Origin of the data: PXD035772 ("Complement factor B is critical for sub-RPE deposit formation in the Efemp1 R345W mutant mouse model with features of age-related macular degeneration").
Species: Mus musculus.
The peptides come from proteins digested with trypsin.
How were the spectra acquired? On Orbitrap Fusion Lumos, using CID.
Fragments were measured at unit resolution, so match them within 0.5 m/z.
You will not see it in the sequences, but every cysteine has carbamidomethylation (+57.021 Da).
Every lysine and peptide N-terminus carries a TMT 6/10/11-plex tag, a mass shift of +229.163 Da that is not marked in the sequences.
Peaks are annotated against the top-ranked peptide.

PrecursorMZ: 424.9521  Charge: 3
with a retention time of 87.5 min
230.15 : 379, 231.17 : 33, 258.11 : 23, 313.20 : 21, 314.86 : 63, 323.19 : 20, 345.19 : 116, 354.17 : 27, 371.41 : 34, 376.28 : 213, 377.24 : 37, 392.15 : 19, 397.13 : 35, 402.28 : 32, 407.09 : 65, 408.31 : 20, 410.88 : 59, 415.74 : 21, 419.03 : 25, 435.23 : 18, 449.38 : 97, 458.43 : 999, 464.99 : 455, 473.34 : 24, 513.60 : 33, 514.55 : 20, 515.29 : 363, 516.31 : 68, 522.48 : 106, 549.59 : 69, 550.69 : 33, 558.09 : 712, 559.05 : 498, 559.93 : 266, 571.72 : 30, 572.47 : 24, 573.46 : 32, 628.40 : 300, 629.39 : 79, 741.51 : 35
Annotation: [(376.28, "y1"), (464.99, "y6(2+)"), (345.19, "b1"), (515.29, "b3"), (628.40, "b4"), (741.51, "b5"), (449.38, "b6(2+)"), (377.24, "y1 13C"), (516.31, "b3 13C"), (629.39, "b4 13C")]
Top candidate: DAVLIRK
Est. probability: 70%
Also possible: DGLIIRK (confidence 15%)
The fragments do not clearly separate these candidates.
Neutral mass: 1271.834 Da